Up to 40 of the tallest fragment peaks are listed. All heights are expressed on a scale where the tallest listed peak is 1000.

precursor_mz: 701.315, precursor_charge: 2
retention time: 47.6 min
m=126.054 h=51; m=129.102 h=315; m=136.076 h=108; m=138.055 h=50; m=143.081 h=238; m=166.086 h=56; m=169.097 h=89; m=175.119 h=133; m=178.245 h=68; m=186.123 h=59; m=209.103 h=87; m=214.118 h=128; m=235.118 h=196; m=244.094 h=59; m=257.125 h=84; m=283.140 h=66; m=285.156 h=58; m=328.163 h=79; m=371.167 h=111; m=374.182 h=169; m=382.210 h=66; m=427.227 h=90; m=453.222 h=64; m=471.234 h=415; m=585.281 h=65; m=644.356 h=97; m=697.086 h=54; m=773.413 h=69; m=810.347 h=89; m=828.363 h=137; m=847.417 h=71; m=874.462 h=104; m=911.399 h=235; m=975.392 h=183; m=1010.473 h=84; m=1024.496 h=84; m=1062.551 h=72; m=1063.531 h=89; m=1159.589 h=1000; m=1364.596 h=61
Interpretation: AAANVM[+15.9949]NENPHAF (99%)
Elemental formula: C59H88N18O20S
Theoretical neutral mass: 1400.6143 Da
Bond coverage: 9 of 12
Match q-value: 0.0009
Specificity: one end was not made by the enzyme
What each peak is:
166.086  y(1)
374.182  y(3)
471.234  y(4)
585.281  y(5)
828.363  y(7)
975.392  y(8)
143.081  b(2)
214.118  b(3)
328.163  b(4)
427.227  b(5)
453.222  y(4)-H2O
810.347  y(7)-H2O
911.399  y(8)-CH4SO
1010.473  y(9)-CH4SO
186.123  a(3)
257.125  internal AAN
285.156  internal ANV

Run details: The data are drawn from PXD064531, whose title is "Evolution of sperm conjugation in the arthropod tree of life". Sample details: organism: Cuerna striata; material: spermatostyles (pooled from several males); extract: SDS-PAGE gel slice, in-gel tryptic digest; fraction: gel slice 3. Digested with trypsin. Note that the instrument was Orbitrap Fusion Lumos.